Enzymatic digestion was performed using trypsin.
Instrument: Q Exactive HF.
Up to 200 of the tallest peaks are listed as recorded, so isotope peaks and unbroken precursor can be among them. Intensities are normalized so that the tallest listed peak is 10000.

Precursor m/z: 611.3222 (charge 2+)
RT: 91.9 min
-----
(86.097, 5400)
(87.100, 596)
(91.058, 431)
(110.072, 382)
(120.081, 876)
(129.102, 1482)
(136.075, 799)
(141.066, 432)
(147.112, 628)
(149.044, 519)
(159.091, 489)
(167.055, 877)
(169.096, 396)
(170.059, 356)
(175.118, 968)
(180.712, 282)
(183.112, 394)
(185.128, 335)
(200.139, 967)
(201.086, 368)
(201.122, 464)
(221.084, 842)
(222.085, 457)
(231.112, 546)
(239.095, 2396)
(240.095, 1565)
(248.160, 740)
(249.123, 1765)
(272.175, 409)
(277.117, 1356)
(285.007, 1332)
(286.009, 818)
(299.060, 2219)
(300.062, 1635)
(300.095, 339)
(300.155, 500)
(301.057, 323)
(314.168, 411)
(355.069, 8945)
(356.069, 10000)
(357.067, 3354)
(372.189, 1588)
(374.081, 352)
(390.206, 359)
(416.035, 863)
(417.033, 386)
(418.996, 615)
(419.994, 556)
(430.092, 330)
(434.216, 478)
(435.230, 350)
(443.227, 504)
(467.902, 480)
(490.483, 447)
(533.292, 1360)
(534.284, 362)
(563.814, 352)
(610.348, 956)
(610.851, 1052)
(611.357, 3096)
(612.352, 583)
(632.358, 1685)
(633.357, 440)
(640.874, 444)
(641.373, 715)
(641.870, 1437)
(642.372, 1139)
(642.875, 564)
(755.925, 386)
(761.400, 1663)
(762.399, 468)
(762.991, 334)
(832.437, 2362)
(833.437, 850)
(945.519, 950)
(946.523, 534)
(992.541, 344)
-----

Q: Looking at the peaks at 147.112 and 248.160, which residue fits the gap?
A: Gap of 101.048 observed, consistent with residue mass 101.048 for threonine (T).

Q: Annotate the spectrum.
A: 86.10 = imm L/I, 87.10 = imm L/I iso1, 120.08 = imm F, 129.10 = y1-H2O, 147.11 = y1, 248.16 = y2, 249.12 = a2, 277.12 = b2, 300.16 = int(AEV), 314.17 = int(LAE), 372.19 = b3-H2O, 443.23 = b4-H2O, 533.29 = y5, 632.36 = y6, 633.36 = y6 iso1, 761.40 = y7, 762.40 = y7 iso1, 832.44 = y8, 833.44 = y8 iso1, 945.52 = y9, 946.52 = y9 iso1

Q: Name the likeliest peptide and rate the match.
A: EFLAEVVGETK
Estimated probability: 0.99

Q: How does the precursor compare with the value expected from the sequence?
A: m/z calculated: 611.3217. Resulting error: +0.8 ppm.

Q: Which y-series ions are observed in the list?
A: y1, y2, y5, y6, y7, y8 and y9.

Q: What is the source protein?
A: Spore coat protein E (BATR1942_06320, A0ABM5LWF3), residues 132 to 142.

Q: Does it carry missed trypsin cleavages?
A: Count: 0.